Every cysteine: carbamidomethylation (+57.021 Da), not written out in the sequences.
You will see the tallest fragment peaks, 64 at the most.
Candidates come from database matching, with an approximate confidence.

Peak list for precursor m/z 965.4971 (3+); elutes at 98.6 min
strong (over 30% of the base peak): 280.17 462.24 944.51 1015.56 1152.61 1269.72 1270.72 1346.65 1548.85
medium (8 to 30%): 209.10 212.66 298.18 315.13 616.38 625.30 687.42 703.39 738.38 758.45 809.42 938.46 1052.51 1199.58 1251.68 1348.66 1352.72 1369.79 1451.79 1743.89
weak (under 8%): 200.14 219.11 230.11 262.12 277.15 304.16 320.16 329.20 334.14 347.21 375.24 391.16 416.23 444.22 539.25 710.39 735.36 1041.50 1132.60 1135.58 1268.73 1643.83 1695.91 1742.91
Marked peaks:
200.14: b2
209.10: internal-HA
219.11: internal-AF
262.12: internal-NF
277.15: internal-YL
280.17: internal-PVT-H2O
298.18: internal-PVT
315.13: internal-AEN
329.20: b3-H2O
334.14: internal-AFD
347.21: b3
375.24: y3
391.16: internal-ENF
444.22: b4-H2O
462.24: b4
539.25: internal-FDYL
616.38: y6
625.30: b5
687.42: y7
710.39: a6
738.38: b6
758.45: y8
809.42: b7
938.46: b8
944.51: y10
1015.56: y11
1052.51: b9
1135.58: y22++
1152.61: y12
1199.58: b10
1251.68: y13
1346.65: b11
1352.72: y14
1451.79: y15
1548.85: y16
1643.83: b14
1695.91: y17
1742.91: b15
Matches:
  KAFDYLAENFFPVTVHAGEAAGLASIR, probability 0.99
Mods: none | Formula: C134H200N34O38 | Calculated mass: 2893.4763 Da | Intensity explained: 82% | Cleavages seen: 20 of 26 | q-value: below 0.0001 | Residues whose order the peaks leave open: K1-A2, G18-E19, G22-A24, S25-R27

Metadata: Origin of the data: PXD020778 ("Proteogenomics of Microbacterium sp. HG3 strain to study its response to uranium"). Sample organism: Microbacterium sp. Conditions of this sample: strain: HG3. Protease: trypsin. These spectra were measured on Q Exactive HF.